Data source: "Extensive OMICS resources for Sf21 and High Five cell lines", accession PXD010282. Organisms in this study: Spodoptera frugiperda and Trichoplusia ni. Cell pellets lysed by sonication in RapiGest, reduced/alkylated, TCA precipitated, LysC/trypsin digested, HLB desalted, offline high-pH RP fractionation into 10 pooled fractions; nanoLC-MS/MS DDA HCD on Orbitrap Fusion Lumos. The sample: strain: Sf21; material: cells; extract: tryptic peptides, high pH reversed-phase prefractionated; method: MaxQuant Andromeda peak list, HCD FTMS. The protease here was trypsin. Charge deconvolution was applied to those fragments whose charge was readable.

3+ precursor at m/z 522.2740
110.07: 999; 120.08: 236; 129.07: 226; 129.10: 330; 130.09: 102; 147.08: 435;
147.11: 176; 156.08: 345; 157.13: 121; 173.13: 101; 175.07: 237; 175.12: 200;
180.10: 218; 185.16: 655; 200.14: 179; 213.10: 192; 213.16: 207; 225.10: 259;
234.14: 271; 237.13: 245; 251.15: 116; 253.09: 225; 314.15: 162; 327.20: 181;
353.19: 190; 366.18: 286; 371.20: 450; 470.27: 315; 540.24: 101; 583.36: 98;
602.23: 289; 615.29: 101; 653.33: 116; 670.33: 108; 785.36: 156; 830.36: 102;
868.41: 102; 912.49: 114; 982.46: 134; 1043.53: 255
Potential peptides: {"SSLDHLTNNLVHSK": "confident"}
Calculated mass: 1563.8005 Da; Precursor error: -0.2 ppm; Bonds covered: 8 of 13; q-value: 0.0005; From protein: Laminin subunit alpha-2 isoform X1 (LOC118273145, A0A9R0ETU8); Location: 1637-1650; Order not shown by the fragments: L3-H5, T7-N9
Fragment annotation:
110.07: imm H
129.10: y1-H2O
130.09: y1-NH3
147.08: a2
147.11: y1
175.07: b2
185.16: int(LV-CO)
213.16: int(LV)
225.10: int(HS)
234.14: y2
237.13: int(VH)
251.15: int(HL)
253.09: int(DH)
327.20: int(NLV)
353.19: y3-H2O
366.18: int(LDH)
371.20: y3
470.27: y4
540.24: b5
583.36: y5
653.33: b6
912.49: y8
982.46: b9